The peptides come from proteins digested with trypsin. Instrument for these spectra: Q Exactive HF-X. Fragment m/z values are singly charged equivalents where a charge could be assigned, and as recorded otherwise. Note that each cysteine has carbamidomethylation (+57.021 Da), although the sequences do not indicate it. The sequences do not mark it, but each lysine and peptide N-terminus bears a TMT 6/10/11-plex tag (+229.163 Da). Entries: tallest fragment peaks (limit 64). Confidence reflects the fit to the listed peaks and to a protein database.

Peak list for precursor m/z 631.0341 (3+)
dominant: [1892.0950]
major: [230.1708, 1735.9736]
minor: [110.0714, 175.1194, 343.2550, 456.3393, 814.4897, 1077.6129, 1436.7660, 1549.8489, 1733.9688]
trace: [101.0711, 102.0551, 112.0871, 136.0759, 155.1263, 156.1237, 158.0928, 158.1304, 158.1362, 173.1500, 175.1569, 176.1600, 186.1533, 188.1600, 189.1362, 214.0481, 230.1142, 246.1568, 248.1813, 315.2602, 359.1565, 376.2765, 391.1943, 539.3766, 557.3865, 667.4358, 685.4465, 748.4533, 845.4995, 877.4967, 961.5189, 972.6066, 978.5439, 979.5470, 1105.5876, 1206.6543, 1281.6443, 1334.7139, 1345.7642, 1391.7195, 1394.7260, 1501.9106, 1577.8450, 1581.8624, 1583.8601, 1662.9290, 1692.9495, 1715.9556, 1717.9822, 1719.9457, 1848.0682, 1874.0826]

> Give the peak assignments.
175.1194 (y1) | 391.1943 (y3) | 748.4533 (y4) | 877.4967 (y5) | 978.5439 (y6) | 1077.6129 (y7) | 1206.6543 (y8) | 1334.7139 (y9) | 343.2550 (b1) | 456.3393 (b2) | 557.3865 (b3) | 685.4465 (b4) | 814.4897 (b5) | 158.0928 (y1-NH3) | 961.5189 (y6-NH3) | 539.3766 (b3-H2O) | 667.4358 (b4-H2O) | 315.2602 (a1) | 359.1565 (int(TQE)) | 101.0711 (immonium Q) | 102.0551 (immonium E) | 112.0871 (immonium R-NH3) | 230.1708 (tag ion)

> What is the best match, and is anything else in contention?
LLTQEVTEKSER - 99%

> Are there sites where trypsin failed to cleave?
1; cleavage was missed after K9.

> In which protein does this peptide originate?
Suppressor APC domain-containing protein 2 (SAPCD2, Q86UD0), residues 349 to 360.